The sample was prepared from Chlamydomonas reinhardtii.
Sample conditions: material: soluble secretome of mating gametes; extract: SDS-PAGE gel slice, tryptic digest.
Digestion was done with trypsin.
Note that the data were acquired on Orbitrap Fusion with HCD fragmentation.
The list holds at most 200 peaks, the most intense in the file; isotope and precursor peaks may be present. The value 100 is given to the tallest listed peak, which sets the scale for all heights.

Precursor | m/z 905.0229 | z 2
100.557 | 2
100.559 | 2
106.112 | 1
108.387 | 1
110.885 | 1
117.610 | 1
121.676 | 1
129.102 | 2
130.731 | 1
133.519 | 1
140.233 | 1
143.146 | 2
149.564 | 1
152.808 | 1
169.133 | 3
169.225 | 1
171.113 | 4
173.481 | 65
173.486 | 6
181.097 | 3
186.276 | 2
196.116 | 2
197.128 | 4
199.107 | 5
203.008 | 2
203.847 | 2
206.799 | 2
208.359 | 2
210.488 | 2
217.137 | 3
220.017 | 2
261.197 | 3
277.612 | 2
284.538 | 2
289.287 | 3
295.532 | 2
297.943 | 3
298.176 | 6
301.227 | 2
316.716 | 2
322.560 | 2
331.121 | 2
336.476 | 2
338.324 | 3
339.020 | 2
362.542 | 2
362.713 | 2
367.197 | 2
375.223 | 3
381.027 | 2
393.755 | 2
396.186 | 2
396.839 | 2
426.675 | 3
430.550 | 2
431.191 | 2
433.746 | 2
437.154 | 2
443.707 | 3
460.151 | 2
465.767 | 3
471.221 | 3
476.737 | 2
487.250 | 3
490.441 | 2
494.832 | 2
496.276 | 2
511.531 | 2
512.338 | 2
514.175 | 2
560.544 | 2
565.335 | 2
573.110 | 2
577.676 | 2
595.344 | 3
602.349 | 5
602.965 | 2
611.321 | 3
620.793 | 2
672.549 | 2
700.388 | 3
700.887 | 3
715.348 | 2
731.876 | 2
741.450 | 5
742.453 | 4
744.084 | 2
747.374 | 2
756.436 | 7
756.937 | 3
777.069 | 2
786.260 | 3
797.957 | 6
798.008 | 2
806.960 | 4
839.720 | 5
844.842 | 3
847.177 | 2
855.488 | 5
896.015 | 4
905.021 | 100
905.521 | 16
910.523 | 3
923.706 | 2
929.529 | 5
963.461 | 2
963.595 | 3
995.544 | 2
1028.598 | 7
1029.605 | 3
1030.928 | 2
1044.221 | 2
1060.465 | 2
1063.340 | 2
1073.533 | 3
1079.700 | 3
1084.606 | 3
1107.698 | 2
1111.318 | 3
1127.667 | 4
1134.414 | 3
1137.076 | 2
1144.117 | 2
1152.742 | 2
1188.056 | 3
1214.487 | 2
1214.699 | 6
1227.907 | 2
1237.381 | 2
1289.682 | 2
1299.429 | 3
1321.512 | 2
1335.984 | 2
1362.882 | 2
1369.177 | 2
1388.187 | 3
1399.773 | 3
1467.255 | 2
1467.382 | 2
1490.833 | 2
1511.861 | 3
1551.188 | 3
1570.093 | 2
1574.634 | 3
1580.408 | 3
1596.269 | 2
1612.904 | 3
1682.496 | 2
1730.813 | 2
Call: VPTPTVSVVDLVVQVEK, 99%
Intensity explained: 37%
Bonds covered: 11 of 16
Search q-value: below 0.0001
From protein: Glyceraldehyde-3-phosphate dehydrogenase A, chloroplastic (GAPA, P50362)
Position in protein: 272-288
Species: Chlamydomonas reinhardtii
Neutral mass: 1808.031 Da
Annotated peaks:
- p 2+, 905.021
- p 2+ M+1, 905.521
- y9, 1028.598
- y14 2+, 756.436
- y15-H2O 2+, 797.957
- y11, 1214.699
- b3, 298.176
- y8, 929.529
- y16 2+, 855.488
- y5, 602.349
- y15 2+, 806.960
- p-H2O 2+, 896.015
- y10, 1127.667
- b2, 197.128
- a2, 169.133
- y3, 375.223
- y14, 1511.861
- b6, 595.344
- y14 2+ M+1, 756.937
- y9 M+1, 1029.605
- y15, 1612.904
- b5, 496.276
- b10, 995.544
- y1-H2O, 129.102